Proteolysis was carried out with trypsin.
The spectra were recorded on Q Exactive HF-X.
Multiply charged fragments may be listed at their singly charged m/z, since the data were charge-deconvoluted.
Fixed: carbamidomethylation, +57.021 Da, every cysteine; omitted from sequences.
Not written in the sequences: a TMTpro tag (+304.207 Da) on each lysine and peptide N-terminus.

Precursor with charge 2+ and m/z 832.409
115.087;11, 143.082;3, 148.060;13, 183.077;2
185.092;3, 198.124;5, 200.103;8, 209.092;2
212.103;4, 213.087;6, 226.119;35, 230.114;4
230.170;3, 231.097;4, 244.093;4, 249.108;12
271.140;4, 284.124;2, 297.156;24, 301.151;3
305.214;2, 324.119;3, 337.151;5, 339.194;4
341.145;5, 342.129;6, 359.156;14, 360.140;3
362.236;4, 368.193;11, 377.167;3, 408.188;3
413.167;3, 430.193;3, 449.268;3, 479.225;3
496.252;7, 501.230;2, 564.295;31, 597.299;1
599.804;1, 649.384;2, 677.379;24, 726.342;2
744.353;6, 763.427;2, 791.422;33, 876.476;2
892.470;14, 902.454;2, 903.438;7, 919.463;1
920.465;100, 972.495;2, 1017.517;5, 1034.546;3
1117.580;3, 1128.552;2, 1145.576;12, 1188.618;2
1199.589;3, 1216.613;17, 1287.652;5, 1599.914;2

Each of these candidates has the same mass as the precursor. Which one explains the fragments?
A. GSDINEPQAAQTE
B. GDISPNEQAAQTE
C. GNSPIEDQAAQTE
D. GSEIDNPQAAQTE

It is A, GSDINEPQAAQTE. b and y ions matched: 14 for A, 9 for B, 8 for C and 11 for D.

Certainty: 0.99
Assigned peaks: y1 at 148.060 | y2 at 249.108 | y3 at 377.167 | y7 at 744.353 | b1 at 362.236 | b2 at 449.268 | b3 at 564.295 | b4 at 677.379 | b5 at 791.422 | b6 at 920.465 | b7 at 1017.517 | b8 at 1145.576 | b9 at 1216.613 | b10 at 1287.652 | y2-H2O at 231.097 | y3-H2O at 359.156 | y3-NH3 at 360.140 | y4-H2O at 430.193 | y5-H2O at 501.230 | y7-H2O at 726.342 | b6-H2O at 902.454 | b6-NH3 at 903.438 | b8-NH3 at 1128.552 | b9-NH3 at 1199.589 | a4 at 649.384 | a5 at 763.427 | a6 at 892.470 | a8 at 1117.580 | a9 at 1188.618 | int. AA-CO at 115.087 | int. AA at 143.082 | int. PQ-CO at 198.124 | int. QA at 200.103 | int. QT-H2O at 212.103 | int. PQ at 226.119 | int. QT at 230.114 | int. NE at 244.093 | int. QAA at 271.140 | int. PQA at 297.156 | int. AQT at 301.151 | int. NEP at 341.145 | int. PQAA at 368.193 | int. PQAAQ at 496.252 | int. PQAAQT at 597.299 | whole tag at 305.214